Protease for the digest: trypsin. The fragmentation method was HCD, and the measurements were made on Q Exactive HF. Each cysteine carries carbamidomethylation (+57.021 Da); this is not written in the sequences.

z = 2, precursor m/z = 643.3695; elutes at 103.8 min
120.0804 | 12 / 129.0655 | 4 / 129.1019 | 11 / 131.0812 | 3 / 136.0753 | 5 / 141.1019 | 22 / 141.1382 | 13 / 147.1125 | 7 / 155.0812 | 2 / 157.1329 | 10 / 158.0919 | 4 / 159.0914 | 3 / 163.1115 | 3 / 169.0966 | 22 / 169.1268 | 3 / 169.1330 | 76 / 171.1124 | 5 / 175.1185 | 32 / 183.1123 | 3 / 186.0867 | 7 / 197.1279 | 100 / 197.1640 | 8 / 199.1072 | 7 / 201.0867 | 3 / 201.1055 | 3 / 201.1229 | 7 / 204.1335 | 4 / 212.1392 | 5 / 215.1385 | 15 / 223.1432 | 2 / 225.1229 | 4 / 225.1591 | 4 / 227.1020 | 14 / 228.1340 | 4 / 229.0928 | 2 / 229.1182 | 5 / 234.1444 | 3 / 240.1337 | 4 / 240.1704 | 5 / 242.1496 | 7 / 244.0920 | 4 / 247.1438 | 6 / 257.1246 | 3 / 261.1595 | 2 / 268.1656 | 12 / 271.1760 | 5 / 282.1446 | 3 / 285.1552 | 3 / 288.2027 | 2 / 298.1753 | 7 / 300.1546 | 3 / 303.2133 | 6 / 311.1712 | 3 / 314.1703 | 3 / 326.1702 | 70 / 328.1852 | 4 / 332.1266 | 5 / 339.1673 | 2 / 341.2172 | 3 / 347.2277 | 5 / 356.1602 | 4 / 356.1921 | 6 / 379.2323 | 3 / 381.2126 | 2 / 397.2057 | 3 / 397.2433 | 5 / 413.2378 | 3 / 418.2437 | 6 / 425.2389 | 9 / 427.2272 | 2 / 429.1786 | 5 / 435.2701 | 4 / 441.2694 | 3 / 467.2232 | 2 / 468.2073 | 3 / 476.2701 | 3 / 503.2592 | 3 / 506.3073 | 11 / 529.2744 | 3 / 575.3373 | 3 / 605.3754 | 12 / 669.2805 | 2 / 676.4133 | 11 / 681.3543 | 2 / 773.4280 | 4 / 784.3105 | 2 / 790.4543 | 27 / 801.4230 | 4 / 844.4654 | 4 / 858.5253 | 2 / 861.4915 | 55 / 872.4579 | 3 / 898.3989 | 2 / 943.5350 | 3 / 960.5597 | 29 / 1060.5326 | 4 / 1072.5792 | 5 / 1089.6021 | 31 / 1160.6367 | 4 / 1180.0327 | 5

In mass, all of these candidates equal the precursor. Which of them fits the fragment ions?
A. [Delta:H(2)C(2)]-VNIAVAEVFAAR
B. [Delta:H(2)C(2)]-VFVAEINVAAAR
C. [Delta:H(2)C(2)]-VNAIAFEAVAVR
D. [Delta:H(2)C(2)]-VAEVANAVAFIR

D fits best. b and y ions matched: 3 for A, 2 for B, 4 for C and 15 for D.

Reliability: fairly confident, 90%
Annotated peaks: 175.1185 -> y1; 288.2027 -> y2; 435.2701 -> y3; 506.3073 -> y4; 605.3754 -> y5; 676.4133 -> y6; 790.4543 -> y7; 861.4915 -> y8; 960.5597 -> y9; 1089.6021 -> y10; 1160.6367 -> y11; 197.1279 -> b2; 326.1702 -> b3; 425.2389 -> b4; 681.3543 -> b7; 158.0919 -> y1-NH3; 271.1760 -> y2-NH3; 418.2437 -> y3-NH3; 773.4280 -> y7-NH3; 844.4654 -> y8-NH3; 943.5350 -> y9-NH3; 1072.5792 -> y10-NH3; 169.1330 -> a2; 298.1753 -> a3; 397.2433 -> a4; 171.1124 -> internal-VA; 186.0867 -> internal-AN; 201.0867 -> internal-AE; 201.1229 -> internal-EV-CO; 229.1182 -> internal-EV; 242.1496 -> internal-AVA; 257.1246 -> internal-ANA; 261.1595 -> internal-FI; 282.1446 -> internal-AEV-H2O; 285.1552 -> internal-VAN; 300.1546 -> internal-AEV; 356.1921 -> internal-VANA; 120.0804 -> Imm-F